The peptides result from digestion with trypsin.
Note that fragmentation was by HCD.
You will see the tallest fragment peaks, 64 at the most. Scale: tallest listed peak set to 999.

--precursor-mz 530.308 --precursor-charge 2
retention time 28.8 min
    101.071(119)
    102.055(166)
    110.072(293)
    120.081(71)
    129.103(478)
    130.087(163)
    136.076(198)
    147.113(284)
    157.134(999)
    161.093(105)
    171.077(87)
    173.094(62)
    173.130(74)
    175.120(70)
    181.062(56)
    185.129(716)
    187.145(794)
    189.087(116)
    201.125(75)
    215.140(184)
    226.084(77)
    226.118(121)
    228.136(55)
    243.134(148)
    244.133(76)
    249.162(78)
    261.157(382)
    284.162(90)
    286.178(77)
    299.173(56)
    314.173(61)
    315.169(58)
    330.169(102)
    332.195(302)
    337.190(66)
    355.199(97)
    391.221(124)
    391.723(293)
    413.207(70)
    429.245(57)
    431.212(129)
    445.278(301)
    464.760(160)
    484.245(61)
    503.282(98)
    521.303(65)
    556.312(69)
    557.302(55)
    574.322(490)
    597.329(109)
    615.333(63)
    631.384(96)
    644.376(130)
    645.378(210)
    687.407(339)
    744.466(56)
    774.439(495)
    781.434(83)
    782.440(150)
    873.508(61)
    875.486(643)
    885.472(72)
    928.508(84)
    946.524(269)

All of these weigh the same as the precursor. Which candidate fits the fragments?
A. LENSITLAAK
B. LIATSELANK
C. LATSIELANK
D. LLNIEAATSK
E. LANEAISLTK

Choose C, LATSIELANK. Counting the matched b and y ions gives 4 for A, 7 for B, 12 for C, 2 for D and 5 for E.

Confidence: confident
Assignments: 102.055 is imm(E) | 129.103 is y1-H2O | 130.087 is y1-NH3 | 147.113 is y1 | 157.134 is a2 | 161.093 is internal TS-CO | 171.077 is internal TS-H2O | 173.094 is internal AT | 173.130 is internal SI-CO | 185.129 is b2 | 189.087 is internal TS | 201.125 is internal SI | 243.134 is internal IE | 244.133 is y2-NH3 | 261.157 is y2 | 286.178 is b3 | 299.173 is internal LAN | 314.173 is internal ELA | 315.169 is y3-NH3 | 330.169 is internal SIE | 332.195 is y3 | 355.199 is b4-H2O | 429.245 is y8-H2O++ | 445.278 is y4 | 464.760 is y9-H2O++ | 521.303 is precursor-H2O++ | 556.312 is y5-H2O | 574.322 is y5 | 597.329 is b6-H2O | 615.333 is b6 | 687.407 is y6 | 774.439 is y7 | 875.486 is y8 | 928.508 is y9-H2O | 946.524 is y9
Likely co-fragmented peptide: TLENEEEIKNLEK [z=3] - 215.140 is b2 | 503.282 is y4 | 631.384 is y5 | 744.466 is y6 | 873.508 is y7